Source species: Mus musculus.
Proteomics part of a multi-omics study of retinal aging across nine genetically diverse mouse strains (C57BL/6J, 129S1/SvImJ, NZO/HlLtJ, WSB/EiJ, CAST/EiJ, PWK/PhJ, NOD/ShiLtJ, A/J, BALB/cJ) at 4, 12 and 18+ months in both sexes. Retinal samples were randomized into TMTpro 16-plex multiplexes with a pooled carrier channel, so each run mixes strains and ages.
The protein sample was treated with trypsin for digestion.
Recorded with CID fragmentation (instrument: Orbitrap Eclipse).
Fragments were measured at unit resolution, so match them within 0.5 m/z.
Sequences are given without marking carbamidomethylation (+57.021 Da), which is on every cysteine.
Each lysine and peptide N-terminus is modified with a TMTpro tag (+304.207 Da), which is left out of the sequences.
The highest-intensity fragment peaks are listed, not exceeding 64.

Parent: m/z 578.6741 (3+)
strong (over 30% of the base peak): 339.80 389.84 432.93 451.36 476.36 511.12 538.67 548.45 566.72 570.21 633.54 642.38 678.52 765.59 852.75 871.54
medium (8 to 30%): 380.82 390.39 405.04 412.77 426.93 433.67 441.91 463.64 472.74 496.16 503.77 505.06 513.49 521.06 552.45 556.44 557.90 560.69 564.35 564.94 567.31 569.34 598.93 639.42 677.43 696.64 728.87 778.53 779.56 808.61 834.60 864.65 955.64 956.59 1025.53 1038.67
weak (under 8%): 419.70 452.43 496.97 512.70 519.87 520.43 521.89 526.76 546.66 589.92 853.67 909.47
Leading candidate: LSFLSWGTSK - 0.99
Modified residues: only the fixed ones | Molecular formula: C69[13C]14H130N14[15N]4O21 | Precursor error: -0.2 ppm | Share of listed intensity explained: 41% | Cleavages seen: 6 of 9 | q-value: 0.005 | Neutral mass: 1733.000 Da
Explained peaks:
451.36  y1
633.54  b9-H2O++
852.75  b5
538.67  y2
511.12  b6-H2O++
642.38  b9++
765.59  b4
548.45  b7++
834.60  b5-H2O
696.64  y4
598.93  b8++
1038.67  b6
390.39  a1
426.93  b5++
441.91  y5++
639.42  y3
589.92  b8-H2O++
519.87  b6++
452.43  y1 M+1
853.67  b5 M+1